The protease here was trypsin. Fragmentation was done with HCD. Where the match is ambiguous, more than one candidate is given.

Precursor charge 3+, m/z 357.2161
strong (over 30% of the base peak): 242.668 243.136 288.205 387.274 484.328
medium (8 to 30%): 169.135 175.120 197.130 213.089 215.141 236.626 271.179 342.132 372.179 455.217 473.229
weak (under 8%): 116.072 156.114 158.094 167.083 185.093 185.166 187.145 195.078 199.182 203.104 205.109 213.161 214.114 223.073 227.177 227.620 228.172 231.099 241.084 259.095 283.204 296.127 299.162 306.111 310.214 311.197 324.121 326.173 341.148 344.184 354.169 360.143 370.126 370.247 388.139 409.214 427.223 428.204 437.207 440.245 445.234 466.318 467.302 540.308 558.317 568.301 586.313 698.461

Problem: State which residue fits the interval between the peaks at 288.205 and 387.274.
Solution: That is a gap of 99.069, so it matches valine (V) (residue mass 99.068).

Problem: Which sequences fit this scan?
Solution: LEETLPVIR
Certainty: 0.99

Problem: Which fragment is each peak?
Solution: 175.120 = y1, 288.205 = y2, 387.274 = y3, 484.328 = y4, 242.668 = y4^2+, 698.461 = y6, 243.136 = b2, 372.179 = b3, 473.229 = b4, 586.313 = b5, 158.094 = y1-17, 271.179 = y2-17, 370.247 = y3-17, 466.318 = y4-18, 467.302 = y4-17, 354.169 = b3-18, 455.217 = b4-18, 568.301 = b5-18, 215.141 = a2, 344.184 = a3, 445.234 = a4, 558.317 = a5, 169.135 = int. PV-28, 185.166 = int. VI-28, 197.130 = int. PV, 203.104 = int. ET-28, 213.089 = int. ET-18, 213.161 = int. VI, 231.099 = int. ET, 241.084 = int. EE-18, 259.095 = int. EE, 310.214 = int. LPV, 342.132 = int. EET-18, 360.143 = int. EET

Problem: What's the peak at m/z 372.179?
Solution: The ion at m/z 372.179 is b3, corresponding to the first 3 residues (LEE), charge 1+.